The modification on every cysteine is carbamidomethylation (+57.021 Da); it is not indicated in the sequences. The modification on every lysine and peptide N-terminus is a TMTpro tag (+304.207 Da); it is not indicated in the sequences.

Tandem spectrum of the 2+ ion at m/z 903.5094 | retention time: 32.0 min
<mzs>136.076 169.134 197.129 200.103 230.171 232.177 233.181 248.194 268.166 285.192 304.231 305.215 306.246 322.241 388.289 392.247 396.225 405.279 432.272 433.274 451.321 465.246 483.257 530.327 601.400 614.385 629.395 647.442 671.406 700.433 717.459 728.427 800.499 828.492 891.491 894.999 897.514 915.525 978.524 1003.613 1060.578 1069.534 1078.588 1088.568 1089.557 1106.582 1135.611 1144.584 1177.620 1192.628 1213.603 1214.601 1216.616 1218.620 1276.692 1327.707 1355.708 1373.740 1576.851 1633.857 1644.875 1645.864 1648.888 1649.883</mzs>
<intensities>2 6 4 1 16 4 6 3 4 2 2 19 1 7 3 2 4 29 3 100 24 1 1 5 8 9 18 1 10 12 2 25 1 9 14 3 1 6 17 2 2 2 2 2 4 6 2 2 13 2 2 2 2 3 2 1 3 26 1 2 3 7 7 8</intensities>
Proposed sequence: QPVAQSYGGYK
Match probability: 0.99
Other contenders: n/a
Mods: only the fixed ones
Elemental formula: C70[13C]14H130N16[15N]4O23
Precursor mass error: +4.1 ppm
Matched intensity: 79%
Bond coverage: 10 of 10
Protein: LIM and SH3 domain protein 1 (LASP1, Q14847)
Species: Homo sapiens
Observed mass: 1805.004 Da
Stretches of unproven order: none
Ion assignments: 136.076 [imm(Y)] | 169.134 [internal-PV-CO] | 197.129 [internal-PV] | 200.103 [internal-AQ] | 268.166 [internal-PVA] | 305.215 [cleaved tag] | 396.225 [internal-PVAQ] | 405.279 [a1] | 433.274 [b1] | 451.321 [y1] | 483.257 [internal-PVAQS] | 530.327 [b2] | 601.400 [a3] | 614.385 [y2] | 629.395 [b3] | 671.406 [y3] | 700.433 [b4] | 728.427 [y4] | 800.499 [a5] | 828.492 [b5] | 891.491 [y5] | 894.999 [parent-NH3(2+)] | 897.514 [b6-H2O] | 915.525 [b6] | 978.524 [y6] | 1060.578 [b7-H2O] | 1078.588 [b7] | 1088.568 [y7-H2O] | 1089.557 [y7-NH3] | 1106.582 [y7] | 1135.611 [b8] | 1177.620 [y8] | 1192.628 [b9] | 1276.692 [y9] | 1373.740 [y10]

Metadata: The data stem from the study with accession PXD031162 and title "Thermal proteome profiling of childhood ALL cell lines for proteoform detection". The sample is from Homo sapiens. The proteins were cleaved with trypsin. Acquired on Q Exactive HF with HCD.